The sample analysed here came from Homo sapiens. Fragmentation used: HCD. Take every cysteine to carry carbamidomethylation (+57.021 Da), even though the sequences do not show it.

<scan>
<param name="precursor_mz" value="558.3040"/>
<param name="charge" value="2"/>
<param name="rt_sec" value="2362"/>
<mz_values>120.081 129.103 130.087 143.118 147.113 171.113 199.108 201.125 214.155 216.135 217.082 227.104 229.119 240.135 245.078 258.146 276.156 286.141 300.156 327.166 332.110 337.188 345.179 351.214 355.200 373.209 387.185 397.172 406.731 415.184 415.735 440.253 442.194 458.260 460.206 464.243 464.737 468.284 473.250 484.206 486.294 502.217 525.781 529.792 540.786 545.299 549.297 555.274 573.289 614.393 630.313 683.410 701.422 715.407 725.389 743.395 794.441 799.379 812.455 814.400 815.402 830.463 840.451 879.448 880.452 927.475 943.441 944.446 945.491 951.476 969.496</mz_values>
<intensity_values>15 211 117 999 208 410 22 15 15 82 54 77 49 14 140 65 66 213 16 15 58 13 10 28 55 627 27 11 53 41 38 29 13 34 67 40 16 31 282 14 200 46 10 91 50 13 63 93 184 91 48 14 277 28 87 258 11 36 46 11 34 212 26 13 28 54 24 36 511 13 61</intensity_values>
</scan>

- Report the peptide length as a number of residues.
  Number of residues: 10.

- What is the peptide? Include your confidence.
  GLDESKLPEK (prob. 0.99)

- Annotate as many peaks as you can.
  y1: 147.113
y2: 276.156
y3: 373.209
y4: 486.294
y5: 614.393
y6: 701.422
y6++: 351.214
y7: 830.463
y7++: 415.735
y8: 945.491
y8++: 473.250
y9++: 529.792
b2: 171.113
b3: 286.141
b4: 415.184
b5: 502.217
b6: 630.313
b7: 743.395
b8: 840.451
b9: 969.496
y1-H2O: 129.103
y1-NH3: 130.087
y3-H2O: 355.200
y4-H2O: 468.284
y6-H2O: 683.410
y7-H2O: 812.455
y7-H2O++: 406.731
y8-H2O: 927.475
y8-H2O++: 464.243
y8-NH3++: 464.737
b4-H2O: 397.172
b5-H2O: 484.206
b7-H2O: 725.389
b9-H2O: 951.476
a2: 143.118
a3: 258.146
prec-H2O++: 549.297
internal PE-CO: 199.108
internal LD-CO: 201.125
internal SK: 216.135
internal ES: 217.082
internal PE: 227.104
internal LD: 229.119
internal DE: 245.078
internal ESK-H2O: 327.166
internal DES: 332.110
internal ESK: 345.179
internal ESKL: 458.260
internal DESK: 460.206

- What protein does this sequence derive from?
  Probable methyltransferase-like protein 25 (METTL25, Q8N6Q8), residues 519 to 528.

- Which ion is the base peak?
  The peak at m/z 143.118 is the ion a2, which here means the first 2 residues (GL), charge 1+, minus CO.

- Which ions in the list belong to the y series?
  y1, y2, y3, y4, y5, y6, y7, y8 and y9.

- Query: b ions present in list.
  b2, b3, b4, b5, b6, b7, b8 and b9.